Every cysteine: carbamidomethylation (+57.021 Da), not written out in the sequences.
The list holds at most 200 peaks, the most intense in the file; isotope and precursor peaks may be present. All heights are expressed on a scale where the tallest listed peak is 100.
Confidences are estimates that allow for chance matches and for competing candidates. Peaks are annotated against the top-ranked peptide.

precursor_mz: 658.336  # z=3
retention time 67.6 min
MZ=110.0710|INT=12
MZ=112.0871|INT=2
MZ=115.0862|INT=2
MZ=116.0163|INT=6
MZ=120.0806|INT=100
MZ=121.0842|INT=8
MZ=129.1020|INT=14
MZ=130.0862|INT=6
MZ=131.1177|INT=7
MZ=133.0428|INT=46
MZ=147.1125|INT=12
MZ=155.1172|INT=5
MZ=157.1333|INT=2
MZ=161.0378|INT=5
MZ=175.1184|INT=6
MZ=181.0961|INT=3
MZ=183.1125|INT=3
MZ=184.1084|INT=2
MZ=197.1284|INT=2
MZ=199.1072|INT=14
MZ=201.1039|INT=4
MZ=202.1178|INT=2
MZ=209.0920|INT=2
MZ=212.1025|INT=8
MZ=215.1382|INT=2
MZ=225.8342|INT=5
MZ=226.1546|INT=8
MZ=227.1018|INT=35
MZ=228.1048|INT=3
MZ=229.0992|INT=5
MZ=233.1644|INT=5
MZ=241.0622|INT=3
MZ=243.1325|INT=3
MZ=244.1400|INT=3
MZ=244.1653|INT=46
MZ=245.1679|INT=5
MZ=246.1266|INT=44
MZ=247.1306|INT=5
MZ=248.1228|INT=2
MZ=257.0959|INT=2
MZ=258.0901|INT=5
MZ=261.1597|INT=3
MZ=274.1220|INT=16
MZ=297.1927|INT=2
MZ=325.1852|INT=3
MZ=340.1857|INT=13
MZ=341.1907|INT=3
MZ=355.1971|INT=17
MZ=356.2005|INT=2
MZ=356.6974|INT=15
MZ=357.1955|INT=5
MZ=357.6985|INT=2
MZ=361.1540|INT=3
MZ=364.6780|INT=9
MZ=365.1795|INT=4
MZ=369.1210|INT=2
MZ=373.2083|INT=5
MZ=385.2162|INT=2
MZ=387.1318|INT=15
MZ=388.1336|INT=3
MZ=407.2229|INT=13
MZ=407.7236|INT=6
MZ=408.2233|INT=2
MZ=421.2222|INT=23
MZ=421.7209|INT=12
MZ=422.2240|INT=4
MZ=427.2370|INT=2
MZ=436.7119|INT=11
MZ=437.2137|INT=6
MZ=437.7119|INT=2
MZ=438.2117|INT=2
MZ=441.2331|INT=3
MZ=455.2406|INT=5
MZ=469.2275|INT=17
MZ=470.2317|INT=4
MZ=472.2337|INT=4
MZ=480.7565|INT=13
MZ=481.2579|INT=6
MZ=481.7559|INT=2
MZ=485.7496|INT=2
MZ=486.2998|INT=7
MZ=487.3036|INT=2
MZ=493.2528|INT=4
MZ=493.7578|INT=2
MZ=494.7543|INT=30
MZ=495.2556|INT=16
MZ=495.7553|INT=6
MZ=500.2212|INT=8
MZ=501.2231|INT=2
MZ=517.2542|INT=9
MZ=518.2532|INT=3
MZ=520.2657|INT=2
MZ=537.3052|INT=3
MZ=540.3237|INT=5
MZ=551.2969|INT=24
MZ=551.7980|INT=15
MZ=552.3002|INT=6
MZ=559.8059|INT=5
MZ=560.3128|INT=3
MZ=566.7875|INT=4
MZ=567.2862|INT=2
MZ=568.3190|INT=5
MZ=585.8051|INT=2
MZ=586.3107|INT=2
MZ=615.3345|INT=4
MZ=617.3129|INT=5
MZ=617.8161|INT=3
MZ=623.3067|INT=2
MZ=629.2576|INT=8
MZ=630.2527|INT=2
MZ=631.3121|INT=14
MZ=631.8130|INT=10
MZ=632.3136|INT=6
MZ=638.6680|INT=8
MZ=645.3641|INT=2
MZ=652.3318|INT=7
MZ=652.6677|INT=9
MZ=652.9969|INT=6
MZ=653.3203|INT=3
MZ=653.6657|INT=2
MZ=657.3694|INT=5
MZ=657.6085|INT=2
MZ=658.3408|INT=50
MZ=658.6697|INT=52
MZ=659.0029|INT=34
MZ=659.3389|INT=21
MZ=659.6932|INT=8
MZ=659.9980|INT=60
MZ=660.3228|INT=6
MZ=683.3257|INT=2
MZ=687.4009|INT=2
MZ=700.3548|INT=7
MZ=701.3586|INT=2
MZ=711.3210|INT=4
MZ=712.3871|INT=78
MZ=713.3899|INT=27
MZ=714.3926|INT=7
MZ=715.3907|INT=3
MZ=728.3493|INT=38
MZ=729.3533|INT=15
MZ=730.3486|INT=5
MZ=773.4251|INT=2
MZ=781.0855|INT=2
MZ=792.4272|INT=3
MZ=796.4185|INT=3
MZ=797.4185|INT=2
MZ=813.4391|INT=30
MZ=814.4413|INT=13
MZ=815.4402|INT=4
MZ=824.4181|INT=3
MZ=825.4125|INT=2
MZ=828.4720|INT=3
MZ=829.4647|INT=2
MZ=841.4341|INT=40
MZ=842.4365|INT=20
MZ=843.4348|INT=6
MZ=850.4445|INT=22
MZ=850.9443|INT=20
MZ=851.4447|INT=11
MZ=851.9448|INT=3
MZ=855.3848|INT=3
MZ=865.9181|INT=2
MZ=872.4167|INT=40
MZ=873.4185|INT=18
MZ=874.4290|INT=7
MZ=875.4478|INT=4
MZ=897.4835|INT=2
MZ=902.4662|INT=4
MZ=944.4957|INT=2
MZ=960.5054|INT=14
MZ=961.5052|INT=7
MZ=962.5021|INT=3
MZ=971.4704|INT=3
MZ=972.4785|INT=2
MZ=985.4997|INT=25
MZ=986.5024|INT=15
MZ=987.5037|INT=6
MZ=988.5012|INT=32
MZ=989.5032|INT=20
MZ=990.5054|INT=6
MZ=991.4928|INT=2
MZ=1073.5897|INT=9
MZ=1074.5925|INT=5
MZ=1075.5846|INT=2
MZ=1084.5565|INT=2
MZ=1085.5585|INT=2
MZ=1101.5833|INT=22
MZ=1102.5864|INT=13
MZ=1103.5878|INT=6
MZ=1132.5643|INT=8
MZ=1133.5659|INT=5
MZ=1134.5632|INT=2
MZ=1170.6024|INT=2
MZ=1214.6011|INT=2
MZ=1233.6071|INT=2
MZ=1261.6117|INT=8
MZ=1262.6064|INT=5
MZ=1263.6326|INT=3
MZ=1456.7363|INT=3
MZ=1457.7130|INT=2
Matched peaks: imm R-NH3 112.0871 | imm F 120.0806 | imm F isotope 121.0842 | y1-H2O 129.1020 | y1-NH3 130.0862 | a1 133.0428 | y1 147.1125 | PN-CO internal 184.1084 | PE-CO internal 199.1072 | PE-H2O internal 209.0920 | PN internal 212.1025 | EI-CO internal 215.1382 | y2-H2O 226.1546 | PE internal 227.1018 | PE internal isotope 228.1048 | IF-CO internal 233.1644 | EI internal 243.1325 | SR internal 244.1400 | y2 244.1653 | y2 isotope 245.1679 | a2 246.1266 | a2 isotope 247.1306 | CP internal 258.0901 | IF internal 261.1597 | b2 274.1220 | PNI internal 325.1852 | PEI internal 340.1857 | SRP internal 341.1907 | y3-H2O 355.1971 | y3-H2O isotope 356.2005 | y6^2+ 356.6974 | y6^2+ isotope 357.1955 | y6^2+ 2nd isotope 357.6985 | b3 361.1540 | b6^2+ 364.6780 | b6^2+ isotope 365.1795 | CPE-H2O internal 369.1210 | y3 373.2083 | CPE internal 387.1318 | CPE internal isotope 388.1336 | b7^2+ 421.2222 | b7^2+ isotope 421.7209 | b7^2+ 2nd isotope 422.2240 | y7^2+ 436.7119 | y7^2+ isotope 437.2137 | y7^2+ 2nd isotope 437.7119 | y7^2+ 3rd isotope 438.2117 | PEIE internal 469.2275 | PEIE internal isotope 470.2317 | b8-H2O^2+ 485.7496 | y8^2+ 493.2528 | y8^2+ isotope 493.7578 | b8^2+ 494.7543 | b8^2+ isotope 495.2556 | b8^2+ 2nd isotope 495.7553 | b4 517.2542 | b4 isotope 518.2532 | b9^2+ 551.2969 | b9^2+ isotope 551.7980 | b9^2+ 2nd isotope 552.3002 | y9^2+ 566.7875 | y9^2+ isotope 567.2862 | y5 615.3345 | b10^2+ 631.3121 | b10^2+ isotope 631.8130 | b10^2+ 2nd isotope 632.3136 | prec-H2O^3+ 652.3318 | prec-H2O^3+ isotope 652.6677 | prec-H2O^3+ 2nd isotope 652.9969 | prec^3+ 658.3408 | prec^3+ isotope 658.6697 | prec^3+ 2nd isotope 659.0029 | prec^3+ 3rd isotope 659.3389 | a6 700.3548 | a6 isotope 701.3586 | b6-NH3 711.3210 | y6 712.3871 | y6 isotope 713.3899 | y6 2nd isotope 714.3926 | y6 3rd isotope 715.3907 | b6 728.3493 | b6 isotope 729.3533 | a7 813.4391 | a7 isotope 814.4413 | a7 2nd isotope 815.4402 | b7 841.4341 | b7 isotope 842.4365 | b7 2nd isotope 843.4348 | y14^2+ 850.4445 | y14^2+ isotope 850.9443 | y14^2+ 2nd isotope 851.4447 | y14^2+ 3rd isotope 851.9448 | y7-NH3 855.3848 | y7 872.4167 | y7 isotope 873.4185 | y7 2nd isotope 874.4290 | a8 960.5054 | a8 isotope 961.5052 | a8 2nd isotope 962.5021 | b8-NH3 971.4704 | b8-NH3 isotope 972.4785 | y8 985.4997 | y8 isotope 986.5024 | y8 2nd isotope 987.5037 | b8 988.5012 | b8 isotope 989.5032 | b8 2nd isotope 990.5054 | a9 1073.5897 | a9 isotope 1074.5925 | b9-NH3 1084.5565 | b9-NH3 isotope 1085.5585 | b9 1101.5833 | b9 isotope 1102.5864 | b9 2nd isotope 1103.5878 | y9 1132.5643 | y9 isotope 1133.5659 | y9 2nd isotope 1134.5632 | b10 1261.6117 | b10 isotope 1262.6064 | y12 1456.7363
Possible identities:
* CLSRPNIFLCPEIEPK (prob. 0.99)
PTMs: only the fixed ones
Elemental formula: C87H141N23O25S2
Intensity explained: 81%
Bonds covered: 12 of 15
Protein match: SWI/SNF complex subunit SMARCC2 (SMARCC2, Q8TAQ2)
Residues: 136-151
Taxon: Homo sapiens
Precursor neutral mass: 1971.986 Da
Specificity: one end was not made by the enzyme

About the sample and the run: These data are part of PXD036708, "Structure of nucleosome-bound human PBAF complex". Sample source (organism): Homo sapiens. Experimental condition: strain: Expi293F; material: purified recombinant PBAF complex bound to acetylated nucleosome; treatment: DSS cross-linking with ADP-BeF3. The enzyme used for digestion was trypsin. Which instrument and fragmentation? Q Exactive and HCD.